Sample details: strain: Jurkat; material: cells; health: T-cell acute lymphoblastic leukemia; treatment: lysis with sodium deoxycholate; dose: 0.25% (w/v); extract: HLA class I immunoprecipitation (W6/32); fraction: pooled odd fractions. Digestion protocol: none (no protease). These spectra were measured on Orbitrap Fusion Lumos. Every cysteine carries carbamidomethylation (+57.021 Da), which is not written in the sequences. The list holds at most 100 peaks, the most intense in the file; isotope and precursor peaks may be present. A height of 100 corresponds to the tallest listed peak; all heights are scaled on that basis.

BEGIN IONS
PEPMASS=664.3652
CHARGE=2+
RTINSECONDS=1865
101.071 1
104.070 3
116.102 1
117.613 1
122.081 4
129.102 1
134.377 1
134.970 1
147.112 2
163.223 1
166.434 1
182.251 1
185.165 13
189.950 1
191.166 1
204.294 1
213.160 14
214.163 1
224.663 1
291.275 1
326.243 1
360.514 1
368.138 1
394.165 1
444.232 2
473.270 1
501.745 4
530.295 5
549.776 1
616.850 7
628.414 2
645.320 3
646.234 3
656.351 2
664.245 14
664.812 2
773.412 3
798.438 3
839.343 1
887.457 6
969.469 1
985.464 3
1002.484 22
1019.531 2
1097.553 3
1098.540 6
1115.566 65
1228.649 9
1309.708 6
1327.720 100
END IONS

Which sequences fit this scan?
VIIDNKDGPTQK
Probability: 99%
Alternatives: none found

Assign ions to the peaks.
147.11 [y1], 473.27 [y4], 530.30 [y5], 645.32 [y6], 773.41 [y7], 887.46 [y8], 444.23 [y8²⁺], 1002.48 [y9], 501.75 [y9²⁺], 1115.57 [y10], 1228.65 [y11], 213.16 [b2], 326.24 [b3], 798.44 [b7], 129.10 [y1-H2O], 985.46 [y9-NH3], 1097.55 [y10-H2O], 1098.54 [y10-NH3], 549.78 [y10-NH3²⁺], 185.17 [a2], 1327.72 [prec], 101.07 [imm Q], 214.16 [b2+i]

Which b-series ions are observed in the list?
b2, b3 and b7.